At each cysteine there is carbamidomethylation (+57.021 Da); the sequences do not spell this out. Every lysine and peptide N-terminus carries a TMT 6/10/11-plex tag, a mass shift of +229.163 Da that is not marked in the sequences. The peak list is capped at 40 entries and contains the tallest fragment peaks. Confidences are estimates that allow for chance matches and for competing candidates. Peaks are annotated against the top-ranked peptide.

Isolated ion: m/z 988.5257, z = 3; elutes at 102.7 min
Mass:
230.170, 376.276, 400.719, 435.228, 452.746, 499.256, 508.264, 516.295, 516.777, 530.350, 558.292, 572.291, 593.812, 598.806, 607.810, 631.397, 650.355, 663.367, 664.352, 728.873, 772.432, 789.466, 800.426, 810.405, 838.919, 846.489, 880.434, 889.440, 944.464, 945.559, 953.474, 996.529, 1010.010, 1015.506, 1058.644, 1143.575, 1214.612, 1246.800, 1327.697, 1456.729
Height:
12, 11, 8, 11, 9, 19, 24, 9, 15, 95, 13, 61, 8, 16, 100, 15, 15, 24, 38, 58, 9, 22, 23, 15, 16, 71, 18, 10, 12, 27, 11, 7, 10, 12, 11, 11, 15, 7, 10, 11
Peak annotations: y1+ +K at 376.276 | y3+ +PG at 530.350 | y4+ +T at 631.397 | y6+ +GT at 789.466 | y7+ +G at 846.489 | y8+ +V at 945.559 | y9+ +L at 1058.644 | b3+ +QGT at 516.295 | b4+ +F at 663.367 | b5+ +H at 800.426 | b5++ at 400.719 | b7++ +SQ at 508.264 | b8+ +Q at 1143.575 | b8++ at 572.291 | b9+ +A at 1214.612 | b9++ at 607.810 | b10+ +L at 1327.697 | b10++ at 664.352 | b11+ +E at 1456.729 | b11++ at 728.873 | b12++ +Y at 810.405 | b13++ +G at 838.919 | b14++ +T at 889.440 | b15++ +Q at 953.474 | b16++ +L at 1010.010 | b6-H2O++ at 435.228 | b7-H2O++ at 499.256 | b9-H2O++ at 598.806 | b14-H2O++ at 880.434 | b15-H2O++ at 944.464 | a5+ at 772.432 | cleaved tag at 230.170
Likeliest peptide: QGTFHSQQALEYGTQLVGGTTPGK, 0.95
Formula: C125[13C]8H209N33[15N]2O41
Monoisotopic mass: 2962.5554 Da
Bond coverage: 18 of 23
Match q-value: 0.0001
Source protein: Succinate--CoA ligase [ADP/GDP-forming] subunit alpha, mitochondrial (SUCLG1, A0ABI7VZX1)
Position in protein: 67-90
Observed mass: 2962.555 Da
Stretches of unproven order: Q1-T3, S6-Q7, G19-T20, P22-G23

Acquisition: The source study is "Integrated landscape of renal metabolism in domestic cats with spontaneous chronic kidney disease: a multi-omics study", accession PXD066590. The sample comes from Felis catus. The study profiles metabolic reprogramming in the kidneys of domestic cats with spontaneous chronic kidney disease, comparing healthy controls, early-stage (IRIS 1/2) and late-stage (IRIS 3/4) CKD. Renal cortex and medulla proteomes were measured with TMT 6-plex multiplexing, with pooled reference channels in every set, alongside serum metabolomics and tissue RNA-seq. Recorded for this sample: material: kidney medulla. The peptides come from proteins digested with trypsin. Instrument for these spectra: Orbitrap Fusion Lumos.